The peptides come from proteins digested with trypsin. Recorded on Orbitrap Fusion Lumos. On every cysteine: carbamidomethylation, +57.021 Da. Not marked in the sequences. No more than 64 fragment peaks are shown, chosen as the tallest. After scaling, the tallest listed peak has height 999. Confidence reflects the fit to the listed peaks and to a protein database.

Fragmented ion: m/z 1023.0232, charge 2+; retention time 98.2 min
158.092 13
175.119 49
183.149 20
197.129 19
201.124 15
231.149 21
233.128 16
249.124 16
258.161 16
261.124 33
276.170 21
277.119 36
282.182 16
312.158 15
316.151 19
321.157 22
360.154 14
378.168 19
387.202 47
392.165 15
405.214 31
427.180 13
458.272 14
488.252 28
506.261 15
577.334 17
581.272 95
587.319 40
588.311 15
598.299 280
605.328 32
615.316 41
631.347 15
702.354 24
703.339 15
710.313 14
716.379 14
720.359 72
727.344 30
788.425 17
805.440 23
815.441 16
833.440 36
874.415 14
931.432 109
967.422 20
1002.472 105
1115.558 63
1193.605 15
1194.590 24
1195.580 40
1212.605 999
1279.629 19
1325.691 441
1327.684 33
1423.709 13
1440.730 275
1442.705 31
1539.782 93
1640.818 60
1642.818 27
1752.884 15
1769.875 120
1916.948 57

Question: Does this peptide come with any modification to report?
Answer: No, none to report.

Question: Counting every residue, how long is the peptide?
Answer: The peptide is 17 residues long.

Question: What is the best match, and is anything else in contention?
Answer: {"KFETVDLPLAGFEPYYR": "secure"}

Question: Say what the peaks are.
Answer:
y1-17: 158.092
y1: 175.119
internal TV: 201.124
internal PY-28: 233.128
internal FE-28: 249.124
b2-18: 258.161
internal PY: 261.124
b2: 276.170
internal FE: 277.119
internal PLA: 282.182
internal TVD: 316.151
y2-17: 321.157
internal FET-18: 360.154
internal FET: 378.168
b3-18: 387.202
b3: 405.214
b4-18: 488.252
b4: 506.261
a5: 577.334
y4-17: 581.272
b5-18: 587.319
b5-17: 588.311
y4: 598.299
b5: 605.328
internal PLAGFE: 615.316
b6-18: 702.354
b6-17: 703.339
y5-17: 710.313
b6: 720.359
y5: 727.344
a7: 805.440
b7-18: 815.441
b7: 833.440
y6: 874.415
y7: 931.432
y8: 1002.472
y9: 1115.558
y10-18: 1194.590
y10-17: 1195.580
y10: 1212.605
y11: 1325.691
y12-17: 1423.709
y12: 1440.730
y13: 1539.782
y14: 1640.818
y15: 1769.875
y16: 1916.948

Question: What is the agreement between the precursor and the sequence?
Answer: A theoretical m/z of 1023.0226 puts the error at +0.6 ppm.

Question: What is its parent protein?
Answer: NADH:ubiquinone oxidoreductase intermediate-associated protein 30 domain-containing protein (g.26066, A0A1B6F8Q8, Cuerna arida), residues 40 to 56.

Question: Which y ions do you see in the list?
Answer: y1, y4, y5, y6, y7, y8, y9, y10, y11, y12, y13, y14, y15 and y16.